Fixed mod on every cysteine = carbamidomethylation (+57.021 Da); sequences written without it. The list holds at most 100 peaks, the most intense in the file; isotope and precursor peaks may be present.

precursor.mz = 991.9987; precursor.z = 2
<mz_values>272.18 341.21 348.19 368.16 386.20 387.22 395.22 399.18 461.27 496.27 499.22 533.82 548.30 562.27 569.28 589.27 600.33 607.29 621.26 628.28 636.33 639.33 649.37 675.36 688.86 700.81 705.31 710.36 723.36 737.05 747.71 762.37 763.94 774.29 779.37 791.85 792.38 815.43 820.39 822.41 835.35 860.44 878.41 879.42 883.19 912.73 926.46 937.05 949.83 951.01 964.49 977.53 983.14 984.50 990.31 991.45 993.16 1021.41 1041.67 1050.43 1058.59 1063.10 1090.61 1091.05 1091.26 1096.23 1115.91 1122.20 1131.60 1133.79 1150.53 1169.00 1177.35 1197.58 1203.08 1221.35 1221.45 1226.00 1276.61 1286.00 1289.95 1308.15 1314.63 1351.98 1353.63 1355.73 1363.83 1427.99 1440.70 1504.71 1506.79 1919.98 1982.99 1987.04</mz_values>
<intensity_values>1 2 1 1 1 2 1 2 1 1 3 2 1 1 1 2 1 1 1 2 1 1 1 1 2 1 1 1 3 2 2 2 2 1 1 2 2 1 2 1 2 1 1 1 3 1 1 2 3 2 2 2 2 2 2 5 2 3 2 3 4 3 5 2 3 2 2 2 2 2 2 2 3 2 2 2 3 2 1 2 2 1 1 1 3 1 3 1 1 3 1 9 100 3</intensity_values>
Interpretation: YLM(+15.99)GFLHEVSLESISNK
Reliability: 90%
Alternatives: n/a
PTMs: oxidation on M3
Calculated mass: 1981.9819 Da
Error: +0.5 ppm
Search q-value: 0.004
Protein: Rho GTPase-activating protein 8 (Arhgap8, Q9CXP4)
Protein positions: 320-336
Order not fixed by the main ion series: Y1-F5, L6-H7, E8-E12, S15-K17
Fragment ions:
348.19: y3+
461.27: y4+
548.30: y5+
628.28: b5+
860.44: y8-NH3+
878.41: b7+
1504.71: b13-H2O+
1982.99: p+

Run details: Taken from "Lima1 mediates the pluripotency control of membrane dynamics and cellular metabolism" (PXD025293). Taxonomy: Mus musculus. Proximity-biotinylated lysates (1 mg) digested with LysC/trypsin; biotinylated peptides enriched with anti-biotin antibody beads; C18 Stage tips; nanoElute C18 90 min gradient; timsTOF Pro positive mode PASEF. Conditions of this sample: treatment: proximity-dependent biotinylation of Lima1 interactors; extract: anti-biotin antibody enrichment of biotinylated peptides. Digestion protease: trypsin. Note that the instrument was timsTOF Pro. Multiply charged fragments may be listed at their singly charged m/z, since the data were charge-deconvoluted.